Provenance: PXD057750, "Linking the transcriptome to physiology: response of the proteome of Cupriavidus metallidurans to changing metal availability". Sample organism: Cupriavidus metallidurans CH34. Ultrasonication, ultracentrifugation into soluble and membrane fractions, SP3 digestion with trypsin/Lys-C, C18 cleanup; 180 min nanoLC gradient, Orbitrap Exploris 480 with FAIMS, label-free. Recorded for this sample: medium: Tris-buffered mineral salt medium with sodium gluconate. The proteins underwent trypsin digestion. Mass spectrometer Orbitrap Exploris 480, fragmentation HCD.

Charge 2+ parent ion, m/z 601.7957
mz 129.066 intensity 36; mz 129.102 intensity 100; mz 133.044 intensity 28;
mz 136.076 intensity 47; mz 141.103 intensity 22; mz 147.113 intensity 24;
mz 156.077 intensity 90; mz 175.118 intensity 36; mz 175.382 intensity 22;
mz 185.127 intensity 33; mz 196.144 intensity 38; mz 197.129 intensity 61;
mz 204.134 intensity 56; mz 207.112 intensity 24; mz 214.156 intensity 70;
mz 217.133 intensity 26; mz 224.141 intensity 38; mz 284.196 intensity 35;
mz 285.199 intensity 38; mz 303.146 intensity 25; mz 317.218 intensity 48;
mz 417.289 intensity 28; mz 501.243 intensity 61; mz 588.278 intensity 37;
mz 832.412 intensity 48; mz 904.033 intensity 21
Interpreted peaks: 156.08 -> y1, 214.16 -> a2, 501.24 -> y4, 224.14 -> b2-H2O, 588.28 -> y5, 303.15 -> y2
Top hit: QIEPFSPTFH
Confidence: high, 99%
PTMs: none
Calculated mass: 1201.5768 Da
Precursor mass error: +0.1 ppm
Matched intensity: 29%
Protein match: Ferredoxin--NADP reductase 2 (Rmet_2452, Q1LKJ7)
Position in protein: 95-104
Measured neutral mass: 1201.577 Da